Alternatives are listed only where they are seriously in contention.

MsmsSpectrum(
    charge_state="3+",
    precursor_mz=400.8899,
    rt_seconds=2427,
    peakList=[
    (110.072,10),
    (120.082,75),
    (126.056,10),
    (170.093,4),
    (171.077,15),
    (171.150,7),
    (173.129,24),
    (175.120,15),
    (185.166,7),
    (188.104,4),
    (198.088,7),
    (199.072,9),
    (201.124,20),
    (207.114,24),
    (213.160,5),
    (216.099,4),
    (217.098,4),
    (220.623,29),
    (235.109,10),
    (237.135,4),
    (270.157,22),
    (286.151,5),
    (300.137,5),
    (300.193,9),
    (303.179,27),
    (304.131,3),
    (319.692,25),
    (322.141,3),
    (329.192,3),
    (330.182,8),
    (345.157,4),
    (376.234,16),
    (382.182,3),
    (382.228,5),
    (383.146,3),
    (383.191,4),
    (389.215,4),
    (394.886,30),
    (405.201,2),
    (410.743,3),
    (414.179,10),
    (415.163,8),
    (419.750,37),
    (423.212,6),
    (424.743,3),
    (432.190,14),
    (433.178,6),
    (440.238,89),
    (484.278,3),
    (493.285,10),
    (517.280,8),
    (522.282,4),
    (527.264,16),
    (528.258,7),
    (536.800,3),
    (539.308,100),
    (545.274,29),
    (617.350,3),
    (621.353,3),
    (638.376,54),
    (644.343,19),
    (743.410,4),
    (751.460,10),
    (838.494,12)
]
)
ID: QSFSLVVHQR
Estimated confidence: 0.99
Runners-up: none found
Chemical formula: C53H85N17O15; Share of listed intensity explained: 87%; Bond coverage: 9 of 9; Protein: Zinc finger protein 416 (ZNF416, Q9BWM5); Protein's organism: Homo sapiens; Order not shown by the fragments: none
Ion assignments:
y1	175.120
y2	303.179
y3	440.238
y3 2+	220.623
y4	539.308
y4 2+	270.157
y5	638.376
y5 2+	319.692
y6	751.460
y6 2+	376.234
y7	838.494
y7 2+	419.750
y8 2+	493.285
y8 3+	329.192
y9 2+	536.800
b2	216.099
y2-NH3	286.151
y3-NH3	423.212
y4-NH3	522.282
y5-NH3	621.353
y7-H2O 2+	410.743
y8-H2O 2+	484.278
b2-H2O	198.088
b2-NH3	199.072
b3-H2O	345.157
b4-H2O	432.190
b4-NH3	433.178
b5-H2O	545.274
b6-H2O	644.343
b7-H2O	743.410
a2	188.104
precursor-H2O 3+	394.886
int SL-CO	173.129
int LV-CO	185.166
int SL	201.124
int SF-CO	207.114
int LV	213.160
int SF-H2O	217.098
int SF	235.109
int VH	237.135
int SLV	300.193
int SFS-H2O	304.131
int SFS	322.141
immonium H	110.072
immonium F	120.082

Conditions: Source organism: Homo sapiens. The proteins had been digested by trypsin. The spectra were recorded with HCD fragmentation.